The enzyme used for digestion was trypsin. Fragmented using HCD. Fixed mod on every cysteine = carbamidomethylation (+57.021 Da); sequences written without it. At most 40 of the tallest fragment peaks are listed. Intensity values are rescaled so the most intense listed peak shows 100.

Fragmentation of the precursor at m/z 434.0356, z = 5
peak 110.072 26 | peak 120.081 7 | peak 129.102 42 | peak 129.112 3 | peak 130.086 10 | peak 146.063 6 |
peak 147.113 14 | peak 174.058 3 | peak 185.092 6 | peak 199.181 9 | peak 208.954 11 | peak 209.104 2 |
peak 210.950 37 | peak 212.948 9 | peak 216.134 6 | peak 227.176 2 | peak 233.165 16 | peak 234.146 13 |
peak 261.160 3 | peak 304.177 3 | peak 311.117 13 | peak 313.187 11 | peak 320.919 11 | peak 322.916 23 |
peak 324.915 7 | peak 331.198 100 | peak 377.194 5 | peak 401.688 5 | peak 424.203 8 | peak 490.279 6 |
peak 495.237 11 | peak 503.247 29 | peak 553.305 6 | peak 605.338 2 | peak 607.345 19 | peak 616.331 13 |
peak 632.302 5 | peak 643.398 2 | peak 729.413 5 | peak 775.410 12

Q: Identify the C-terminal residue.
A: That is lysine (K).

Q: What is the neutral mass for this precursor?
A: Neutral mass = 5 × (m/z − 1.00728) = 2165.142 Da.

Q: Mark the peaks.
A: 147.113 y1+ | 234.146 y2+ | 331.198 y3+ | 503.247 y5+ | 616.331 y6+ | 729.413 y7+ | 553.305 y11++ | 174.058 b1+ | 311.117 b2+ | 424.203 b3+ | 495.237 b4+ | 632.302 b5+ | 129.102 y1-H2O+ | 130.086 y1-NH3+ | 216.134 y2-H2O+ | 313.187 y3-H2O+ | 401.688 b7-H2O++ | 146.063 a1+ | 185.092 internal PS | 199.181 internal LI-CO | 209.104 internal AH | 227.176 internal LI | 377.194 internal PAAH | 490.279 internal PAAHL | 110.072 Imm-H

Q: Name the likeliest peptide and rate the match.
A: [Acetyl]-MHLAHSTLKPAAHLIGDPSK
Match probability: 0.99

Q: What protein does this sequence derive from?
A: Lymphotoxin-alpha (LTA, P01374), residues 54 to 73.

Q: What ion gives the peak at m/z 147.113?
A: That's y1+ at m/z 147.113, in other words the last residue (K), charge 1+.

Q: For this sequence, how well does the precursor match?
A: Error 0.0 ppm vs. calculated m/z 434.0356.

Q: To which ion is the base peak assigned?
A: Assignment for m/z 331.198: y3+, i.e. the last 3 residues (PSK), charge 1+.